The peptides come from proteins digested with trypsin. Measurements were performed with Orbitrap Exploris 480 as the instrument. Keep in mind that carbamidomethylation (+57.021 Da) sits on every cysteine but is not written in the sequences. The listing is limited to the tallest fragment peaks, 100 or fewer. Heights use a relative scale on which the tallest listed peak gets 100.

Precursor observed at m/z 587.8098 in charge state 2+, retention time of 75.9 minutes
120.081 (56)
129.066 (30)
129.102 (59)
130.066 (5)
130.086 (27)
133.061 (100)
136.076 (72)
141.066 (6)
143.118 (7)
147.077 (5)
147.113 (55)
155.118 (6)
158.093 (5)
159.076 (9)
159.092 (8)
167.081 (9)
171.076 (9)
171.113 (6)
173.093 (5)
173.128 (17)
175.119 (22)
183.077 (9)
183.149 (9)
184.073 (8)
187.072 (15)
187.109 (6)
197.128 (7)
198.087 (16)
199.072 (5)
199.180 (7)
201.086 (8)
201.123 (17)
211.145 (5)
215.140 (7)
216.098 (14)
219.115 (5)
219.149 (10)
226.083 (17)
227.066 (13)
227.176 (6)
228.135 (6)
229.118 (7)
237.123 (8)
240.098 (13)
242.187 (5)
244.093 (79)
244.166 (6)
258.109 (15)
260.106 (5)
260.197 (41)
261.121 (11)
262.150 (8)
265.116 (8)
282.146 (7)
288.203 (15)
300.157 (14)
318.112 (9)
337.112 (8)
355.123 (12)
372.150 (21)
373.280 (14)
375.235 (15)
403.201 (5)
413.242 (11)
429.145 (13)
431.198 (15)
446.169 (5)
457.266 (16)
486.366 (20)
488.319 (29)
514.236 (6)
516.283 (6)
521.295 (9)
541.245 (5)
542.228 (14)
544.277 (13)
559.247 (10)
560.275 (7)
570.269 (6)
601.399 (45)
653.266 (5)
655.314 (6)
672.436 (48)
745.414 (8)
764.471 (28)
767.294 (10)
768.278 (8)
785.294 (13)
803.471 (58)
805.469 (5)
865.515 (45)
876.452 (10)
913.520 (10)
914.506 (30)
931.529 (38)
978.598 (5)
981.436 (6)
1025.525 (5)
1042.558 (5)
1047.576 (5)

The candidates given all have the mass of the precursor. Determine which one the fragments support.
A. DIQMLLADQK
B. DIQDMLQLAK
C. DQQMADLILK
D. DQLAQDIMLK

Option C. Matched b and y ions stand at 2 for A, 2 for B, 10 for C and 4 for D.

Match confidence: firm, 99%
Ions assigned: 147.113: y1, 260.197: y2, 373.280: y3, 486.366: y4, 601.399: y5, 672.436: y6, 803.471: y7, 931.529: y8, 244.093: b2, 372.150: b3, 129.102: y1-H2O, 130.086: y1-NH3, 242.187: y2-H2O, 913.520: y8-H2O, 914.506: y8-NH3, 457.266: y8-H2O²⁺, 1042.558: y9-NH3, 521.295: y9-H2O²⁺, 226.083: b2-H2O, 227.066: b2-NH3, 355.123: b3-NH3, 216.098: a2, 300.157: internal ADL, 318.112: internal MAD, 413.242: internal ADLI, 431.198: internal MADL, 446.169: internal QMAD